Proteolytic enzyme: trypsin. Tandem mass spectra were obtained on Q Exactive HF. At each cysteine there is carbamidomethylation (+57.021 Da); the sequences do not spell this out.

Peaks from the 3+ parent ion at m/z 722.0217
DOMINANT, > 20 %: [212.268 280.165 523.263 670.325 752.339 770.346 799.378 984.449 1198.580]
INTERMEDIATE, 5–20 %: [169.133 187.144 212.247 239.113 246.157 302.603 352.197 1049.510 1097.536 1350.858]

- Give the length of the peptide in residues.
  It contains 20 residues.

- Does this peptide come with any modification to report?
  No modifications to list.

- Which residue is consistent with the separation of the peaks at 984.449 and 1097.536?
  A residue mass of 113.084, that of leucine or isoleucine (L/I), matches the observed gap of 113.087.

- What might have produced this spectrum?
  THLMDATPVTLGQEFGGYAR 99%

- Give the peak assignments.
  b2 (239.113) | y2 (246.157) | b3 (352.197) | y5 (523.263) | y6 (670.325) | b7-H2O (752.339) | b7 (770.346) | y7 (799.378) | y9 (984.449) | b10-H2O (1049.510) | y10 (1097.536) | y11 (1198.580)

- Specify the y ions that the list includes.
  y2, y5, y6, y7, y9, y10 and y11.